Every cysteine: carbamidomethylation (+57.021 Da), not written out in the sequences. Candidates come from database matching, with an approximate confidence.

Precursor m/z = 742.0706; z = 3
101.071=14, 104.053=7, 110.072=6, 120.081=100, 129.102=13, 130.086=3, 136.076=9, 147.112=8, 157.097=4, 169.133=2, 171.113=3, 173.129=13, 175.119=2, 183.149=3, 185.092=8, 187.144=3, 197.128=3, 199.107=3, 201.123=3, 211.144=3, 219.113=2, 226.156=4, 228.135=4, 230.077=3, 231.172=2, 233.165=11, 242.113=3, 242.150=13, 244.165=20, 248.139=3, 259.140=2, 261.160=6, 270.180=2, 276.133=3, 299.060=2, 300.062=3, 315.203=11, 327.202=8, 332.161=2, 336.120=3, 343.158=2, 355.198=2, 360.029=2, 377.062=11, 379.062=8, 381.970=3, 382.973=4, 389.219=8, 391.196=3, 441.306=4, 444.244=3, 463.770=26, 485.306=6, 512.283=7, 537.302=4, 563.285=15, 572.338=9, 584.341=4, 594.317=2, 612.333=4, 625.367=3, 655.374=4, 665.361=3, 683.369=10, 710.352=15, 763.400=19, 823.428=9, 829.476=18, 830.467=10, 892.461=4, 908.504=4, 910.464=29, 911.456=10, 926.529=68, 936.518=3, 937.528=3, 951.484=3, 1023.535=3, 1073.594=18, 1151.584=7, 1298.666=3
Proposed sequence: SIKDYGVFIQFPSGLSGLAPK
Posterior probability: 99%
Also possible: nothing close
Mods: none | Theoretical neutral mass: 2223.1940 Da | Precursor error: -1.8 ppm | Share of listed intensity explained: 70% | Bonds covered: 13 of 20 | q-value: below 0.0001 | Protein: Protein RRP5 homolog (PDCD11, Q14690) | Residues: 738-758
Fragment annotation:
immonium Q 101.071
immonium F 120.081
y_1-18 129.102
y_1-17 130.086
immonium Y 136.076
y_1 147.112
internal GV 157.097
internal GL 171.113
a_2 173.129
internal PS 185.092
b_2 201.123
y_2-18 226.156
internal FI-28 233.165
internal PSG 242.113
internal IQ 242.150
y_2 244.165
internal QF-28 248.139
internal FI 261.160
internal QF 276.133
y_3 315.203
internal FPS 332.161
internal DYG 336.120
internal PSGL 355.198
internal FIQ 389.219
b_4 444.244
y_10^2 463.770
y_5 485.306
b_9^2 512.283
y_11^2 537.302
y_6 572.338
b_7 763.400
y_9 829.476
b_8-18 892.461
b_8 910.464
y_10 926.529
y_11 1073.594
b_11 1298.666

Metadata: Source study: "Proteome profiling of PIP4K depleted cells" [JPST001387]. Organism: Homo sapiens. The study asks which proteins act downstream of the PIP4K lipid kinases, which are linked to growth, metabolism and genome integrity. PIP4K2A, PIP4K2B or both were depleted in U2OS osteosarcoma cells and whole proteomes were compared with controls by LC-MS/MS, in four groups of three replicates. Sample details: strain: U2OS; material: cells. The proteins underwent trypsin digestion. The measurements were made on Q Exactive.